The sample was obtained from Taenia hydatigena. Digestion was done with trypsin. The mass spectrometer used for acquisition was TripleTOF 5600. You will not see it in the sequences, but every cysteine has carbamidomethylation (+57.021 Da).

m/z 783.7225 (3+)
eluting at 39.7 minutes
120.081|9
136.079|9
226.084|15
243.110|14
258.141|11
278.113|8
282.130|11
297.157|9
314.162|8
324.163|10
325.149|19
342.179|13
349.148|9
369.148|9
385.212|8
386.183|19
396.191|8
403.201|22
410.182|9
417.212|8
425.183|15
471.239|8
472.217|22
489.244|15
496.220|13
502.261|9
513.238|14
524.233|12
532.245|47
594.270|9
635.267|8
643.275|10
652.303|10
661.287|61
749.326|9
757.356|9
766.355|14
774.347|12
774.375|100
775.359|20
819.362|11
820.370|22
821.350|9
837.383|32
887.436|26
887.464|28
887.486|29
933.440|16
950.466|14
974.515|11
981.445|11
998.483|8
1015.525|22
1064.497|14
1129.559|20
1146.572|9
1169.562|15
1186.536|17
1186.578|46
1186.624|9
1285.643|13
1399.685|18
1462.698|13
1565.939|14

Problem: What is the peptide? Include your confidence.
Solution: QNVFYNAINVGNQLIEENNR
Confidence: 0.99

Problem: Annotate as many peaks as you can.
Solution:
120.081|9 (imm. F)
136.079|9 (none)
226.084|15 (b2-NH3)
243.110|14 (b2)
258.141|11 (none)
278.113|8 (int YN)
282.130|11 (none)
297.157|9 (none)
314.162|8 (none)
324.163|10 (b3-H2O)
325.149|19 (b3-NH3)
342.179|13 (b3)
349.148|9 (int YNA)
369.148|9 (none)
385.212|8 (none)
386.183|19 (y3-NH3)
396.191|8 (none)
403.201|22 (y3)
410.182|9 (none)
417.212|8 (none)
425.183|15 (int FYN)
471.239|8 (b4-H2O)
472.217|22 (b4-NH3)
489.244|15 (b4)
496.220|13 (int FYNA)
502.261|9 (none)
513.238|14 (none)
524.233|12 (none)
532.245|47 (y4)
594.270|9 (none)
635.267|8 (none)
643.275|10 (y5-H2O)
652.303|10 (b5)
661.287|61 (y5)
749.326|9 (b6-NH3)
757.356|9 (y6-NH3)
766.355|14 (b6)
774.347|12 (none)
774.375|100 (y6)
775.359|20 (none)
819.362|11 (none)
820.370|22 (b7-NH3)
821.350|9 (none)
837.383|32 (b7)
887.436|26 (none)
887.464|28 (y7)
887.486|29 (none)
933.440|16 (b8-NH3)
950.466|14 (b8)
974.515|11 (none)
981.445|11 (none)
998.483|8 (y8-NH3)
1015.525|22 (y8)
1064.497|14 (b9)
1129.559|20 (y9)
1146.572|9 (b10-NH3)
1169.562|15 (y10-NH3)
1186.536|17 (none)
1186.578|46 (y10)
1186.624|9 (none)
1285.643|13 (y11)
1399.685|18 (y12)
1462.698|13 (b13)
1565.939|14 (none)

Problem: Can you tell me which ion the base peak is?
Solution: Ion: y6. m/z: 774.375. Corresponds to the last 6 residues (IEENNR), charge 1+.

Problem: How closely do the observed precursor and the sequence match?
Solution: m/z (calc) = 783.7243; error = -2.2 ppm.